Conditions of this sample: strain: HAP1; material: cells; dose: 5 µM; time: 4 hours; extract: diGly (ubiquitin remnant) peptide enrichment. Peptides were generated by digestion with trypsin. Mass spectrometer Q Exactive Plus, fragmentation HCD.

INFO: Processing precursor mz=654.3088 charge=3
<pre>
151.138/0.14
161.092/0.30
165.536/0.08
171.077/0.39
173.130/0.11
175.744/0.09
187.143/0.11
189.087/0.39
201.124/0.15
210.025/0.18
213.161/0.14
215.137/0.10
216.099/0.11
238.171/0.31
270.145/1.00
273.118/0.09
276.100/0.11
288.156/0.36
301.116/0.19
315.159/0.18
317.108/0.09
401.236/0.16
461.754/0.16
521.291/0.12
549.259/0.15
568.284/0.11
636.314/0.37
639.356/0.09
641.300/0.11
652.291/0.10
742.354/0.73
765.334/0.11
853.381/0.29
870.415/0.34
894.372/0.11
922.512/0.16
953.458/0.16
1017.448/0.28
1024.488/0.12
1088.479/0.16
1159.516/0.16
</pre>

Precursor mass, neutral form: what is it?
Neutral mass = 3 × (m/z − 1.00728) = 1959.905 Da.

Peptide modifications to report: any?
Yes. What should be reported: oxidation on M11 and a SILAC label on K19.

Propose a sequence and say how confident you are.
1. STVLTNGEAAM(ox)QSSNSESK(+4), 99%

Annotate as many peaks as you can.
151.138 = y1; 238.171 = y2; 568.284 = y5; 742.354 = y7; 870.415 = y8; 1017.448 = y9; 1088.479 = y10; 1159.516 = y11; 189.087 = b2; 288.156 = b3; 401.236 = b4; 853.381 = y8-NH3; 1024.488 = y10-CH4SO; 171.077 = b2-H2O; 270.145 = b3-H2O; 161.092 = a2; 173.130 = int. TV-CO; 187.143 = int. LT-CO; 201.124 = int. TV; 213.161 = int. VL; 215.137 = int. LT; 216.099 = int. TN; 273.118 = int. TNG; 276.100 = int. M(ox)Q; 301.116 = int. NGE